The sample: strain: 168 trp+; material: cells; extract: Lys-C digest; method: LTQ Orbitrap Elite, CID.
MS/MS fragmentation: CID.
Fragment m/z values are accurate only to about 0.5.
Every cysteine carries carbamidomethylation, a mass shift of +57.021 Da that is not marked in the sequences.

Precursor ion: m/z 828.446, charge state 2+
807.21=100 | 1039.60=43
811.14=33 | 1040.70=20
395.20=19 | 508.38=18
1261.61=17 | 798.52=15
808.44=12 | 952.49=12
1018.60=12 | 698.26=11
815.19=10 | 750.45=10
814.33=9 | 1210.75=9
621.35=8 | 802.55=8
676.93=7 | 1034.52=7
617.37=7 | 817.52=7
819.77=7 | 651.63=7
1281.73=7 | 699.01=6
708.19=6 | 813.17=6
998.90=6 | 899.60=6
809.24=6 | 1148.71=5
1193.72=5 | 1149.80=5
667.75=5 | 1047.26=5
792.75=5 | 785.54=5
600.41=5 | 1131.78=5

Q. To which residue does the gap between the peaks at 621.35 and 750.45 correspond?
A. A difference of 129.10 is observed; it matches glutamate (E), residue mass 129.04.

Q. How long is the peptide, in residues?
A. Residues: 14.

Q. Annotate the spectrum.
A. 395.20 -> y3, 508.38 -> y4, 600.41 -> b5-NH3, 617.37 -> b5, 621.35 -> y5, 698.26 -> y12++, 750.45 -> y6, 817.52 -> b7-H2O, 952.49 -> y8, 1018.60 -> b9-NH3, 1039.60 -> y9, 1040.70 -> y9 isotope, 1148.71 -> b10, 1193.72 -> y10-NH3, 1210.75 -> y10, 1261.61 -> b11, 1281.73 -> y11

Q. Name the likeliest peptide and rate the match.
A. FINAK[Carbamyl]SMAEIIFTK (confidence 90%)

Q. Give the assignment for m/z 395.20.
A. Ion y3 is the peak at m/z 395.20: the last 3 residues (FTK), charge 1+.

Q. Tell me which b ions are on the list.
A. b5, b10 and b11.

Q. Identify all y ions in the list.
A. y3, y4, y5, y6, y8, y9, y10, y11 and y12.

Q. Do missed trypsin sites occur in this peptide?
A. No missed cleavages.